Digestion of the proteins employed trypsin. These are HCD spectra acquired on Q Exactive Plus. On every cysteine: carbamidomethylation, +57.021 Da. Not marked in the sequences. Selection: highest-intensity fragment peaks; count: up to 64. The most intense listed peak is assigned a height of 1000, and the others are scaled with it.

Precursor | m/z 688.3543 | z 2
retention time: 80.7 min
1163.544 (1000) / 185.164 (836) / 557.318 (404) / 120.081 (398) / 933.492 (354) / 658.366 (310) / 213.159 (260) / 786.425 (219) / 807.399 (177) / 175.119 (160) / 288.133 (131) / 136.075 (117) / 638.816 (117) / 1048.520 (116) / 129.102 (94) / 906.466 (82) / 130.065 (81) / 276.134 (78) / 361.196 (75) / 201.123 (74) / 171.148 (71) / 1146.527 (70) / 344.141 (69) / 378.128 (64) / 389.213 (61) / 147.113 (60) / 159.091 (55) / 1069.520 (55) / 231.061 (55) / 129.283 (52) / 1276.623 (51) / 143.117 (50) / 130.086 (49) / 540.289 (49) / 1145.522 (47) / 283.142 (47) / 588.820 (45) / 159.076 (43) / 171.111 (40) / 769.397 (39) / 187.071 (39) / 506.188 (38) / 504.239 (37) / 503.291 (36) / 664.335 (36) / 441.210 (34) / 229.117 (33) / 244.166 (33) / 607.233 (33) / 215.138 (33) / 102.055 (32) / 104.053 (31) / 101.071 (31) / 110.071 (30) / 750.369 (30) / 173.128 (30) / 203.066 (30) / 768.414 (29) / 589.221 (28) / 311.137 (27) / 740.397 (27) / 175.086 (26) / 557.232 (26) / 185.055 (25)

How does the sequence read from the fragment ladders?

Given a precursor m/z of 688.3543 and a charge of 2+, the neutral mass equals 1374.694 Da.

From the C-terminus, the y series, with water plus one proton (19.018) as its origin:
y1 175.119: +156.101 = R
y2 361.196: +186.077 = W
y4 557.318: +196.122 = tentatively P + V, order unknown
y5 658.366: +101.048 = T
y6 786.425: +128.059 = Q
y7 933.492: +147.067 = F
y8 1048.520: +115.028 = D
y9 1163.544: +115.024 = perhaps D
y10 1276.623: +113.079 = L/I
MH+ - last y ion: 99.08 = V

So far the sequence reads VL[115.024 Da]DFQT[196.122 Da]WR, with masses in place of the unread parts. L stands for leucine or isoleucine, which have the same mass.

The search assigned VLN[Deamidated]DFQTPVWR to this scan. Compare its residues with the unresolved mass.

115.024: N[Deamidated], 115.027 by calculation
196.122: PV, 196.121 by calculation
Whole peptide: calculated 1374.693 Da, measured 1374.694.

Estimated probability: 0.99
Marked peaks:
ion	m/z
imm. Q	101.071
imm. F	120.081
imm. W	159.091
y1	175.119
a2	185.164
internal LN[Deamidated]-CO	201.123
internal N[Deamidated]D-CO	203.066
b2	213.159
internal LN[Deamidated]	229.117
internal N[Deamidated]D	231.061
internal FQ	276.134
y2	361.196
internal N[Deamidated]DF	378.128
internal N[Deamidated]DFQ	506.188
y4-NH3	540.289
y4	557.318
y10(2+)	638.816
y5	658.366
y6-H2O	768.414
y6-NH3	769.397
y6	786.425
y7	933.492
y8	1048.520
y9-NH3	1146.527
y9	1163.544
y10	1276.623